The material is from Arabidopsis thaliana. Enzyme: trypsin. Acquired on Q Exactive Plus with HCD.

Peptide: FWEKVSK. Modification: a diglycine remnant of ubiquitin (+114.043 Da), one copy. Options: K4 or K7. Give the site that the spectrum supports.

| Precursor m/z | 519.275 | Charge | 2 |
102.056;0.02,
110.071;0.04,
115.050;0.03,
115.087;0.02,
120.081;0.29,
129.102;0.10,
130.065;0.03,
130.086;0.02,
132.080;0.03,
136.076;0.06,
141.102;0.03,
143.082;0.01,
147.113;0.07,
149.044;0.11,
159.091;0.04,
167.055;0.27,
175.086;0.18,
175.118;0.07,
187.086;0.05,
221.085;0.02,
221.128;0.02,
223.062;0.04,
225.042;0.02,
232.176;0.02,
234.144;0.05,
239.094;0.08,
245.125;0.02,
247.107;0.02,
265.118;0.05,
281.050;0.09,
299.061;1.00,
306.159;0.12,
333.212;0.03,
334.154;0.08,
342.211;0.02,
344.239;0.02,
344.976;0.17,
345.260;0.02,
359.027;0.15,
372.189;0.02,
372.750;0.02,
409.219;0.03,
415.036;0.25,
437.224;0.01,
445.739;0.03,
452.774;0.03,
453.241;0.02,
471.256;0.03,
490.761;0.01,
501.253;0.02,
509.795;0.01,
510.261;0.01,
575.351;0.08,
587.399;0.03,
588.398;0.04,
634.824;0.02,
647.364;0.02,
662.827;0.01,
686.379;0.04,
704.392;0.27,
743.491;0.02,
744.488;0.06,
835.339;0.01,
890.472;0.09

Modification at K4 explains y1 at 147.113, y2 at 234.144 and y3 at 333.212; modification at K7 does not. The site is K4, and the peptide is written FWEK(gg)VSK.

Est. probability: 99%
Peak annotations: 120.081 = Imm-F; 704.392 = y5; 306.159 = a2; 129.102 = y1-H2O; 890.472 = y6; 334.154 = b2; 575.351 = y4; 147.113 = y1; 234.144 = y2; 686.379 = y5-H2O; 159.091 = Imm-W; 333.212 = y3; 445.739 = y6++; 471.256 = internal EK(gg)V; 130.086 = y1-NH3; 453.241 = internal EK(gg)V-H2O; 102.056 = Imm-E